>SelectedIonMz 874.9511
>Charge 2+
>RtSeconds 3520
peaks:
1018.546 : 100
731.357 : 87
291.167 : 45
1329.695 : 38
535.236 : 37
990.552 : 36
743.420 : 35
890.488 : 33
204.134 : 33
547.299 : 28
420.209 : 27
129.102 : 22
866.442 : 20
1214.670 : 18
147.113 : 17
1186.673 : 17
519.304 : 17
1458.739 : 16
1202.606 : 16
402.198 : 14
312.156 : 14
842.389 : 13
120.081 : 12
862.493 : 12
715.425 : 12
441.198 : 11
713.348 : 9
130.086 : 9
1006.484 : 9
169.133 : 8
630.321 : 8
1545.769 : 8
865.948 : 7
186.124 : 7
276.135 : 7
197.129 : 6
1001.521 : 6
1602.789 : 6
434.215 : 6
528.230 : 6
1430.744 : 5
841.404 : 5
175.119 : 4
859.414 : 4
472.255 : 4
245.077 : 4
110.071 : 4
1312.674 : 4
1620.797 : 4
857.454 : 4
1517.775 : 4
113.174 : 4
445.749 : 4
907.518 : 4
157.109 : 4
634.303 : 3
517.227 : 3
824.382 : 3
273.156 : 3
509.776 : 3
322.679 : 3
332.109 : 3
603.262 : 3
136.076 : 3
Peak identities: 147.113 y1+ +K, 204.134 y2+ +G, 291.167 y3+ +S, 420.209 y4+ +E, 535.236 y5+ +D, 634.303 y6+ +V, 731.357 y7+ +P, 859.414 y8+ +Q, 1006.484 y9+ +F, 1202.606 y11+ +PV, 434.215 b3+ +RYN, 547.299 b4+ +L, 743.420 b6+ +PV, 890.488 b7+ +F, 445.749 b7++, 1018.546 b8+ +Q, 509.776 b8++, 1214.670 b10+ +PV, 1329.695 b11+ +D, 1458.739 b12+ +E, 1545.769 b13+ +S, 1602.789 b14+ +G, 129.102 y1-H2O+, 130.086 y1-NH3+, 186.124 y2-H2O+, 273.156 y3-H2O+, 402.198 y4-H2O+, 517.227 y5-H2O+, 713.348 y7-H2O+, 841.404 y8-H2O+, 842.389 y8-NH3+, 1001.521 b8-NH3+, 1312.674 b11-NH3+, 519.304 a4+, 715.425 a6+, 862.493 a7+, 990.552 a8+, 1186.673 a10+, 1430.744 a12+, 1517.775 a13+, 865.948 p-H2O++, 866.442 p-NH3++, 169.133 PV-CO internal, 197.129 PV internal, 245.077 DE internal, 276.135 FQ internal, 312.156 PVD internal, 332.109 DES internal, 441.198 PVDE internal, 472.255 PVFQ internal, 528.230 PVDES internal, 120.081 immonium F, 136.076 immonium Y
First choice: RYNLPVFQPVDESGK
Assignment confidence: 99%
PTMs: none; Chemical formula: C79H121N21O24; Calculated monoisotopic mass: 1747.8893 Da; Protein match: Isoleucine--tRNA ligase (ileS, A0A857DG91); Position in protein: 332-346

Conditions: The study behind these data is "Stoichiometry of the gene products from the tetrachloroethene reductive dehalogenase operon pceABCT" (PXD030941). The sample analysed here came from Dehalobacter restrictus. Digested with trypsin. The mass spectrometer used was Orbitrap Exploris 480, with HCD as the fragmentation method.